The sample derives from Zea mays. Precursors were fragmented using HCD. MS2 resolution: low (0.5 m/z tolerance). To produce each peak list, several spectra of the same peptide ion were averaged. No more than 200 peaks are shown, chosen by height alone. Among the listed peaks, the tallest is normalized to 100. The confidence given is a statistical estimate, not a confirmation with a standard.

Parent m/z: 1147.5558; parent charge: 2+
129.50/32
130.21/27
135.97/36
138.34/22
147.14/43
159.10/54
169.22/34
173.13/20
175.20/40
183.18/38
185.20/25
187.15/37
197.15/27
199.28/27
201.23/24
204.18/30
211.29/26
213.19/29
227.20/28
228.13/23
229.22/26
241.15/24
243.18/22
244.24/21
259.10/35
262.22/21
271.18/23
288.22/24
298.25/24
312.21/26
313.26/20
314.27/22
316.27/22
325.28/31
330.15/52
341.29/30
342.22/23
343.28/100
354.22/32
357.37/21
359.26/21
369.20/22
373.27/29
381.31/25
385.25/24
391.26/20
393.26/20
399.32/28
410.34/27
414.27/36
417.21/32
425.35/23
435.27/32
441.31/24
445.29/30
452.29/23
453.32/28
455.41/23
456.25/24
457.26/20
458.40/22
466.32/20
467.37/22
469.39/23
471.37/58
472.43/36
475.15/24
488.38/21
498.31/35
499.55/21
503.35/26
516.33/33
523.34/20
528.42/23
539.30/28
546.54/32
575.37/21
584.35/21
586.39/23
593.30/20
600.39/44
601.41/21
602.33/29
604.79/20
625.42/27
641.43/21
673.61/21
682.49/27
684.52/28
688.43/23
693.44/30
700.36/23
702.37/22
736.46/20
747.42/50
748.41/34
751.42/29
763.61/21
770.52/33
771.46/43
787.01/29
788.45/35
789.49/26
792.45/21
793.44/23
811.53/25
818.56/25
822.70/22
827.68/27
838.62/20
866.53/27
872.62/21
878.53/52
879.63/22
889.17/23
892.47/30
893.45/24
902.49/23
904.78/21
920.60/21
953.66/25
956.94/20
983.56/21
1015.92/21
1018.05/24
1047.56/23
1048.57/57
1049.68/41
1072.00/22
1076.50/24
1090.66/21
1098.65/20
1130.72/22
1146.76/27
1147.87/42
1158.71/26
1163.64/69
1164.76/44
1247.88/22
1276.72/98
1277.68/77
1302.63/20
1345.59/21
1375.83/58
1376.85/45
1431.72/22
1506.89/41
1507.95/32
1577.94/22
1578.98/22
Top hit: SVEEASNAMVLDGIMFEGAPVK (confident, 99%)
Molecular formula: C99H160N24O34S2; Monoisotopic mass: 2293.0970 Da; Share of listed intensity explained: 37%; Stretches of unproven order: S1-V2, S6-N7, G13-I14, P20-V21
Peak identities: 343.28 y3; 1276.72 y12; 1277.68 y12 iso1; 1163.64 y11; 1375.83 y13; 471.37 y5; 1048.57 y10; 159.10 a2; 878.53 y8; 747.42 y7; 1376.85 y13 iso1; 1164.76 y11 iso1; 600.39 y6; 771.46 b8-NH3; 147.14 y1; 1506.89 y14; 1049.68 y10 iso1; 187.15 b2; 414.27 y4; 788.45 b8; 498.31 b5-H2O; 169.22 b2-H2O; 516.33 b5; 417.21 a4; 1507.95 y14 iso1; 325.28 y3-H2O; 445.29 b4; 453.32 y5-H2O; 229.22 y2-NH3; 288.22 a3; 298.25 b3-H2O; 902.49 b9-NH3; 688.43 y13 2+; 700.36 b7-NH3; 1577.94 y15; 1578.98 y15 iso1; 316.27 b3; 879.63 y8 iso1; 575.37 a6; 601.41 y6 iso1